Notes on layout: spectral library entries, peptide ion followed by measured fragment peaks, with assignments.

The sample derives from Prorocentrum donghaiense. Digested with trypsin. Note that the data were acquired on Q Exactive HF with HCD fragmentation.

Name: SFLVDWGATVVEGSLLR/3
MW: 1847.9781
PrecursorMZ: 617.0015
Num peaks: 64
101.07 8
102.06 10 E immonium
104.05 5
110.07 5
120.08 38 F immonium
129.10 13
130.06 13
136.08 11
143.12 10
147.11 6
155.08 5
157.13 7
159.08 6
159.09 37 W immonium
171.11 5
171.15 7
173.13 12 internal-TV-CO
175.12 35 y1+
183.15 8
185.13 6
185.16 12 internal-LV-CO
197.13 5
199.18 7
201.12 19 internal-TV
207.11 100 a2+
211.14 5
212.10 5 internal-GAT-H2O
213.16 7 internal-LV
216.10 12
229.12 11 internal-VE
230.11 5 internal-GAT
235.11 61 b2+
240.13 5
271.17 6 y2-NH3+
274.12 7 internal-DW-CO
288.20 13 y2+
301.19 8
302.11 8 internal-DW
311.17 5
315.14 4 internal-WGA
325.18 5
328.19 8 internal-LVD
348.19 32 b3+
359.13 8 internal-DWG
398.18 5
401.29 6 y3+
447.26 5 b4+
488.32 11 y4+
513.21 7
545.34 79 y5+
612.27 7
619.27 5
656.38 7 y6-H2O+
662.38 5
674.38 70 y6+
725.36 5
734.42 9
773.45 71 y7+
789.38 5
872.52 13 y8+
904.52 13
959.46 6 b9-H2O+
973.57 11 y9+
1101.62 9 y11+
Estimated probability: 0.99